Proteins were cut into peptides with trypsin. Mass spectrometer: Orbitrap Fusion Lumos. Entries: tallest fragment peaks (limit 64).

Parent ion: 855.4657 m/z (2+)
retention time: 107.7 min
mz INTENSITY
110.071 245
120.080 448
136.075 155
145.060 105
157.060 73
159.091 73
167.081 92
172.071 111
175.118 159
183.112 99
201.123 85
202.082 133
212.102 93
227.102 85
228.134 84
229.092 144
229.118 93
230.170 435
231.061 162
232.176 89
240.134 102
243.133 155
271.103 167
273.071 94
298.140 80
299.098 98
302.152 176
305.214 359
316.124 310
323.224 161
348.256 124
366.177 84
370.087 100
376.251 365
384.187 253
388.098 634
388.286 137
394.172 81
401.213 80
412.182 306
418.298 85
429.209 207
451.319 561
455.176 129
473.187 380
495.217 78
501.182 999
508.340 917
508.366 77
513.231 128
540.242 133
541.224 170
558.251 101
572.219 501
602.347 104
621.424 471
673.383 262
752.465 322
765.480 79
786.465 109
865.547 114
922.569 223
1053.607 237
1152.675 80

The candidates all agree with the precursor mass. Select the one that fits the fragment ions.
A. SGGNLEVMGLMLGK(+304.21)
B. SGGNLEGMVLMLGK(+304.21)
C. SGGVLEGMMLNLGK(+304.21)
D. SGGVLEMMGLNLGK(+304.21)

Choose A, SGGNLEVMGLMLGK(+304.21). Series b and y, matched ions: 13 for A, 11 for B, 5 for C and 5 for D.

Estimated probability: 99%
Assigned peaks:
* 145.06 = b2
* 202.08 = b3
* 229.09 = internal GGN
* 299.10 = b4-NH3
* 302.15 = internal MGL
* 305.21 = cleaved tag
* 316.12 = b4
* 401.21 = a5
* 412.18 = b5-NH3
* 429.21 = b5
* 451.32 = y1
* 508.34 = y2
* 540.24 = b6-H2O
* 541.22 = b6-NH3
* 558.25 = b6
* 621.42 = y3
* 752.47 = y4
* 865.55 = y5
* 922.57 = y6
* 1053.61 = y7
* 1152.68 = y8